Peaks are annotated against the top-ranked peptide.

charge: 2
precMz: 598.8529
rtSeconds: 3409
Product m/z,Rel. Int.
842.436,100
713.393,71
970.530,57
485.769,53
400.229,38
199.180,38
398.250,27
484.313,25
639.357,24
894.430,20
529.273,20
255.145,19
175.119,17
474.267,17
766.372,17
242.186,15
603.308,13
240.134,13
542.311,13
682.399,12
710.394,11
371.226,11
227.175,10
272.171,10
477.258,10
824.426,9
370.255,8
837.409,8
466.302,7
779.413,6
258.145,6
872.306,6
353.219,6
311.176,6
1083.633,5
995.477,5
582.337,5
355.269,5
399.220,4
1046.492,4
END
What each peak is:
- 175.12: y1 +R
- 272.17: y2 +P
- 400.23: y4 +GA
- 529.27: y5 +E
- 713.39: y7 +IA
- 842.44: y8 +E
- 970.53: y9 +K
- 485.77: y9++
- 542.31: y10++ +L
- 227.18: b2 +IL
- 355.27: b3 +K
- 484.31: b4 +E
- 255.15: y2-NH3
- 824.43: y8-H2O
- 477.26: y9-NH3++
- 466.30: b4-H2O
- 199.18: a2
- 240.13: int(KE-H2O)
- 242.19: int(LK)
- 258.15: int(KE)
- 353.22: int(LKE-H2O)
- 371.23: int(LKE)
ID: ILKEIAEGAPR
Confidence in the match: 99%
Elemental formula: C53H93N15O16; Intensity explained: 74%; Bonds covered: 8 of 10; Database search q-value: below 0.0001; Protein match: aminomethyltransferase (gcvT, Q5LLH0); Position in protein: 271-281; Stretches of unproven order: I5-A6, G8-A9

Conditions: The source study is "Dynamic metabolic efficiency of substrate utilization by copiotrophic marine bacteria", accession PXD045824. Species listed for the study: Alteromonas macleodii and Ruegeria pomeroyi DSS-3. Recorded for this sample: strain: DSS-3; material: cells; medium: acetate. Digestion: trypsin. The instrument used was Orbitrap Fusion.